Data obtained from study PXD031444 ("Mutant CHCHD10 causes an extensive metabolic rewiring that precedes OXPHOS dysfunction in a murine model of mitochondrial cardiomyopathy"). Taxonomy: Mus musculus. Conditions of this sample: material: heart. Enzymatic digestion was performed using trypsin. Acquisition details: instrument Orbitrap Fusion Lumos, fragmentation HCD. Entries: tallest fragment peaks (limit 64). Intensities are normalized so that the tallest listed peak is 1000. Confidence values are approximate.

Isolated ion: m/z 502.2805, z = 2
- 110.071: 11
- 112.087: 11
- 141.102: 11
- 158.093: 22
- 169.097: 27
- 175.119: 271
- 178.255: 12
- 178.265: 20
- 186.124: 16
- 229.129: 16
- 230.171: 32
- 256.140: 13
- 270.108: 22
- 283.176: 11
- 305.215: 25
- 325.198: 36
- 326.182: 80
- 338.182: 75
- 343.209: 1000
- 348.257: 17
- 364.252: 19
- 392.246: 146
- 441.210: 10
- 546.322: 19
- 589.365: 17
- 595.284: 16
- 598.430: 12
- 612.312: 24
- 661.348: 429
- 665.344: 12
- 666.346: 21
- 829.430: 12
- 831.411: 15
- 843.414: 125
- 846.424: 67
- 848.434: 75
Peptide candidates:
  (tmtpro)-SPGDPAR	fairly high
Modified residues: a TMTpro tag on the N-terminus
Formula: C36[13C]7H71N11[15N]2O14
Mass error: +4.5 ppm
Protein match: Tubulin polymerization-promoting protein (Tppp, Q7TQD2)
Location: 19-25
Stretches of unproven order: P2-G3, P5-A6
Labelled peaks: [(112.09, "immonium R-NH3"), (141.10, "int. PA-CO"), (158.09, "y1-NH3"), (169.10, "int. PA"), (175.12, "y1"), (229.13, "y2-NH3"), (270.11, "int. PGD"), (305.22, "cleaved tag"), (325.20, "y3-H2O"), (326.18, "y3-NH3"), (343.21, "y3"), (364.25, "a1"), (392.25, "b1"), (441.21, "y4-NH3"), (546.32, "b3"), (595.28, "y6-NH3"), (612.31, "y6"), (661.35, "b4"), (829.43, "b6")]